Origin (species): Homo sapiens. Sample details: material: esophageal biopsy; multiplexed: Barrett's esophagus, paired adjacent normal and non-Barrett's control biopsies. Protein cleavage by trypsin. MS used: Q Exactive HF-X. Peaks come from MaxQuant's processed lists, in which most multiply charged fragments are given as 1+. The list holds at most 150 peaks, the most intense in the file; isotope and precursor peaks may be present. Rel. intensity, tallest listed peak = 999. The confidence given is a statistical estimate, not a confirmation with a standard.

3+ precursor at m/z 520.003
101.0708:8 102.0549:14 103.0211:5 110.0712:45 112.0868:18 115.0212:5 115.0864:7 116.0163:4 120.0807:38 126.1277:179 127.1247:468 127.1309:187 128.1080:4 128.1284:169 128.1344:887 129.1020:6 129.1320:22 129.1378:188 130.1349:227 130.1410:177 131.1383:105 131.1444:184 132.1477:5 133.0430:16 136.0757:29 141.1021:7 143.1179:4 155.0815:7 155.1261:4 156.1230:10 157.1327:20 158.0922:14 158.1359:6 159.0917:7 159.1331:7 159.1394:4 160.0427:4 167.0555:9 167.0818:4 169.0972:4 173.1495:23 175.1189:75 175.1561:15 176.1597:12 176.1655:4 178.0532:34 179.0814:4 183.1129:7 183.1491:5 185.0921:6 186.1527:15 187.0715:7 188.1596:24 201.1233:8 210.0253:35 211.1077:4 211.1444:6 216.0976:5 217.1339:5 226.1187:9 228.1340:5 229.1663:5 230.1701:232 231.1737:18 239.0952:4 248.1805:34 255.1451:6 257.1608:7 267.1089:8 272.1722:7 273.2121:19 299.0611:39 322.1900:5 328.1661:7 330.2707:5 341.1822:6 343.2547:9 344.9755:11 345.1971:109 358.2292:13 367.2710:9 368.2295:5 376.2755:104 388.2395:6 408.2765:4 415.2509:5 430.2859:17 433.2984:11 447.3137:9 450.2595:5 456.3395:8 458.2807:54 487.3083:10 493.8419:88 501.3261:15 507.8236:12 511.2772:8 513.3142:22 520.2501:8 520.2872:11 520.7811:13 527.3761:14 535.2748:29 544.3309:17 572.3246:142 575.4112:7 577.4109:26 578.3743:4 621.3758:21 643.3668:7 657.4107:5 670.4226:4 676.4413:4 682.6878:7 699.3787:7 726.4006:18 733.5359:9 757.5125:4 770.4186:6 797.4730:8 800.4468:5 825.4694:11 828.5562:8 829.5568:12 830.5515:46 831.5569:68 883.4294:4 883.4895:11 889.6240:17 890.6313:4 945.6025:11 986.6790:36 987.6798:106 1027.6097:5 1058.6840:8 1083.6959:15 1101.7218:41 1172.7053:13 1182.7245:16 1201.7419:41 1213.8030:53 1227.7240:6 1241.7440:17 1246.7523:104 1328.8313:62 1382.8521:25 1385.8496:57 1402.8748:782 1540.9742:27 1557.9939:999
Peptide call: (tmt)-DLNPGVK(tmt)K(tmt) 0.99
PTMs: a TMT 6/10/11-plex tag on the N-terminus, a TMT 6/10/11-plex tag on K7 and a TMT 6/10/11-plex tag on K8 | Chemical formula: C62[13C]12H127N14[15N]3O18 | Theoretical neutral mass: 1556.9859 Da | Intensity explained: 65% | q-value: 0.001 | Organism: Homo sapiens | Observed mass: 1556.987 Da
Peak assignments: 1557.99 precursor | 128.13 reporter ion | 127.12 reporter ion | 230.17 cleaved tag | 130.13 reporter ion | 129.14 reporter ion | 127.13 reporter ion | 131.14 reporter ion | 126.13 reporter ion | 130.14 reporter ion | 128.13 reporter ion | 572.32 b3 | 345.20 b1 | 131.14 reporter ion | 376.28 y1 | 493.84 y5++ | 458.28 b2 | 1213.80 y7 | 986.68 y5 | 129.13 reporter ion | 231.17 cleaved tag M+1 | 726.40 b5 | 544.33 a3 | 889.62 y4 | 430.29 a2 | 1182.72 b7 | 1083.70 y6-NH3 | 825.47 b6 | 733.54 y2 | 367.27 y2++ | 797.47 a6 | 132.15 reporter ion M+1 | 890.63 y4 M+1